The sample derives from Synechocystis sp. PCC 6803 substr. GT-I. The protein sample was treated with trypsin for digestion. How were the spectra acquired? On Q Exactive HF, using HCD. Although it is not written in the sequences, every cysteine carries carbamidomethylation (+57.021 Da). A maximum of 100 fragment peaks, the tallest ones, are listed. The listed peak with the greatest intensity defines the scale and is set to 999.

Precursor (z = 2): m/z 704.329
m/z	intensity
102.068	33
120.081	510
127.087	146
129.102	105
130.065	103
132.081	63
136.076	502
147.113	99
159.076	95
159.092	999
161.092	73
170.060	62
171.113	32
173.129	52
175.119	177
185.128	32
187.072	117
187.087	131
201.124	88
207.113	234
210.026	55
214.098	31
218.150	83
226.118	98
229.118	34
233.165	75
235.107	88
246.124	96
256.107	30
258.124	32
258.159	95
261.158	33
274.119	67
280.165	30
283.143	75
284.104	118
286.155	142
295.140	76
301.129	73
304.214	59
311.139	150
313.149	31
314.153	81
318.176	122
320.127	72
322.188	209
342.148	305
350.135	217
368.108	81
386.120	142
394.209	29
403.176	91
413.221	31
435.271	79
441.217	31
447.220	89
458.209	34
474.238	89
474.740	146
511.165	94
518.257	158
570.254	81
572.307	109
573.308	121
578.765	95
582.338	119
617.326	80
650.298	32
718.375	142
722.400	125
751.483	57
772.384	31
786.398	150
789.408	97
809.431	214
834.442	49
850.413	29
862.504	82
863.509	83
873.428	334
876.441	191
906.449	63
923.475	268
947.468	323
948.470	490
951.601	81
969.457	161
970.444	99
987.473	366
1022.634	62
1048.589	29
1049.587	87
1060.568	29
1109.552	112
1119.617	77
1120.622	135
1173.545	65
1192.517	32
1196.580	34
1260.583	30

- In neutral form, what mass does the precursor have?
  Taking the proton mass 1.00728 off the m/z and then multiplying by 2 gives 1406.643 Da.

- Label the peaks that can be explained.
  120.08 imm F
159.09 imm W
175.12 y_1
207.11 a_2
235.11 b_2
322.19 y_2
403.18 b_3-H2O
435.27 y_3
578.77 y_9-NH3^2+
582.34 y_4
722.40 y_6-CH4SO
786.40 y_6
809.43 y_7-CH4SO
873.43 y_7
923.48 y_8-CH4SO
969.46 y_8-H2O
970.44 y_8-NH3
987.47 y_8
1109.55 y_9-CH4SO
1173.55 y_9
1196.58 y_10-CH4SO
1260.58 y_10

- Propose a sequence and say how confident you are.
  FSWNSGM(ox)FIFR
Assignment confidence: 0.99

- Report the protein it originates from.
  mannose-1-phosphate guanylyltransferase (rfbM, P74172), residues 213 to 223.